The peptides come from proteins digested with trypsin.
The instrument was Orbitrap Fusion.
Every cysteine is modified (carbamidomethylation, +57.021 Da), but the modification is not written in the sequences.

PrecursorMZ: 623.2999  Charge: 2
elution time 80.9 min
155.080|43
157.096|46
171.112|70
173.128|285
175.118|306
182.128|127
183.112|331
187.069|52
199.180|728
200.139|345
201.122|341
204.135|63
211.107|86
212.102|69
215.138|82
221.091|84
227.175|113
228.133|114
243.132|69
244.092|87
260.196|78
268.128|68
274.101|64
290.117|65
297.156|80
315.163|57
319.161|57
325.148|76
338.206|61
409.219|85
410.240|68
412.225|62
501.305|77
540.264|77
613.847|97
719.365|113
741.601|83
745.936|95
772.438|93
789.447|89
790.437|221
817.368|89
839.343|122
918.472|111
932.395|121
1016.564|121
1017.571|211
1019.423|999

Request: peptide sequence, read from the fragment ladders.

The 2+ precursor ion, m/z 623.2999, has neutral mass 1244.585 Da.

y series, read from the C-terminus, beginning at water plus a proton (19.018):
y1 175.118: +156.100 = R
y3 409.219: +234.101 = a gap that may be A + Y, or F + S, or H + P (this step gives no order)
y4 540.264: +131.045 = M
y6 817.368: +277.104 = a gap that may be N + Y (this step gives no order)
y7 932.395: +115.027 = D
y8 1019.423: +87.028 = S
Subtracting the last y ion from MH+: 226.17 = tentatively L/I + L/I

From these steps alone: {226.17}SD{277.104}M{234.101}R.

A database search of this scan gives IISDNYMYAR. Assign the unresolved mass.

The gap of 226.17 is II, calculated 226.168.
The gap of 277.104 is NY, calculated 277.106.
The gap of 234.101 is YA, calculated 234.100.
Peptide mass: 1244.586 Da (calculated).

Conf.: 99%
Ion assignments:
ion	m/z
y1	175.118
a2	199.180
b2	227.175
y3	409.219
y4	540.264
y6	817.368
y7	932.395
y8	1019.423